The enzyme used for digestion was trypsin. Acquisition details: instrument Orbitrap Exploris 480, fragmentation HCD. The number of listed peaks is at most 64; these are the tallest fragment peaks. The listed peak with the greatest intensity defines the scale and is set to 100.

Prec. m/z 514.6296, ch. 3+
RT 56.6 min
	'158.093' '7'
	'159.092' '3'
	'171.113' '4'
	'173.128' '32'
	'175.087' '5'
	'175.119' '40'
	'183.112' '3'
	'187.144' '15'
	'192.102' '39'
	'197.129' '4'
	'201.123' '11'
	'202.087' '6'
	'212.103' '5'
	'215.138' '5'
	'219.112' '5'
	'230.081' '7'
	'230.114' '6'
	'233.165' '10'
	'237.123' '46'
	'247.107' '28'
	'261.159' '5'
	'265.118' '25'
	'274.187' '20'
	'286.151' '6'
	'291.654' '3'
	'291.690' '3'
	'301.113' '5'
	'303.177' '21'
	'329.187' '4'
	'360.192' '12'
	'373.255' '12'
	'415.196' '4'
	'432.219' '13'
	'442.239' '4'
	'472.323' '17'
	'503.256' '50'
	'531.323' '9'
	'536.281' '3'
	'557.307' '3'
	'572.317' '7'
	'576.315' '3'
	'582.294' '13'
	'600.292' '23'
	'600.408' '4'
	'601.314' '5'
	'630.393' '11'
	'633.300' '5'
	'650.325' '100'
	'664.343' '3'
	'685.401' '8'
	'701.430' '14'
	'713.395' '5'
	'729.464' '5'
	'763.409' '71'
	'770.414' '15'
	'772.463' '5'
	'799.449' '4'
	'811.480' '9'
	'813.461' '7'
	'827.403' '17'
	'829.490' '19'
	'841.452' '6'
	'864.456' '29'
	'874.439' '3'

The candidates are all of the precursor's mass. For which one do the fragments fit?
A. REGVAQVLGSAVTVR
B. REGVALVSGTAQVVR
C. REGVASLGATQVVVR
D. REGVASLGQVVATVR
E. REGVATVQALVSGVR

Answer: C
Counting the matched b and y ions gives 4 for A, 5 for B, 12 for C, 8 for D and 9 for E.

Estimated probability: 99%
Ion assignments: 175.119: y1 | 274.187: y2 | 373.255: y3 | 472.323: y4 | 701.430: y6 | 772.463: y7 | 829.490: y8 | 286.151: b2 | 442.239: b4 | 713.395: b7 | 770.414: b8 | 841.452: b9 | 158.093: y1-NH3 | 811.480: y8-H2O | 582.294: b6-H2O | 291.654: b6-H2O++ | 576.315: b12-H2O++ | 685.401: a7 | 813.461: a9 | 212.103: int. GAT-H2O | 230.114: int. GAT
Looks chimeric with: YTIFAEGAR (2+, m/z 514.26): 265.118: b2 | 303.177: y3 | 432.219: y4 | 503.256: y5 | 650.325: y6 | 763.409: y7 | 864.456: y8